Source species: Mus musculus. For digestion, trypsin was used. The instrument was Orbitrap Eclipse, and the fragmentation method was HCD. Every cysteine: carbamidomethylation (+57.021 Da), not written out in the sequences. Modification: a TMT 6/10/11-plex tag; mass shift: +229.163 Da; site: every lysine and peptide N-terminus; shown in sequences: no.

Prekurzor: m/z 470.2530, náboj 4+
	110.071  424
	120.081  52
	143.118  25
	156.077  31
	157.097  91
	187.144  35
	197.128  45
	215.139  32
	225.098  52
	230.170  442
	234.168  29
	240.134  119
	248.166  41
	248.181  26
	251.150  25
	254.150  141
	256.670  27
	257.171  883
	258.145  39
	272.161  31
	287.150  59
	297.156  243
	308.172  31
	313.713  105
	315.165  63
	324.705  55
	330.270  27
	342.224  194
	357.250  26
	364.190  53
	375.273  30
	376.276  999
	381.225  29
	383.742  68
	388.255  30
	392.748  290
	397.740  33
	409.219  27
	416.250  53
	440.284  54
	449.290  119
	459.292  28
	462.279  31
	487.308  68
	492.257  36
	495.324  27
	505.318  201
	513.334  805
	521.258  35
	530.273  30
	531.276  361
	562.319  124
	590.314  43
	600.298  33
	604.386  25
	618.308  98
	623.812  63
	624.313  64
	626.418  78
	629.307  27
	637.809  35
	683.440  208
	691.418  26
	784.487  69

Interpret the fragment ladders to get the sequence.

With m/z 470.2530 and charge 4+, the precursor has a neutral mass of 1876.983 Da.

The y-ion series, read from the C-terminus, with a start of 19.018 (water plus a proton):
y1 376.276: +357.258 = K(+229.16)
y2 505.318: +129.042 = E
y3 604.386: +99.068 = V
y4 691.418: +87.032 = S
Step from the last y ion to MH+: 1186.57 = residues left unassigned

b series, reading in from the N-terminus, initial value a proton (1.007):
b1 416.250: +415.243 = W with the terminal +229.16
b2 531.276: +115.026 = D
b3 618.308: +87.032 = S

The complement of y 691.418 lies 569.27 from b 618.308: residues left unassigned

Sequence with mass gaps: WDS<569.27>SVEK.

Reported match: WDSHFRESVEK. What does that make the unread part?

569.27: HFRE, 569.271 by calculation
Whole peptide: calculated 1876.984 Da, measured 1876.983.

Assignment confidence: 99%
Assigned peaks: 110.071 [imm(H)]; 120.081 [imm(F)]; 230.170 [whole tag]; 376.276 [y1]; 388.255 [a1]; 416.250 [b1]; 487.308 [y2-H2O]; 505.318 [y2]; 521.258 [b6-NH3^2]; 531.276 [b2]; 562.319 [y7^2]; 590.314 [a3]; 600.298 [b3-H2O]; 604.386 [y3]; 618.308 [b3]; 637.809 [b8^2]; 691.418 [y4]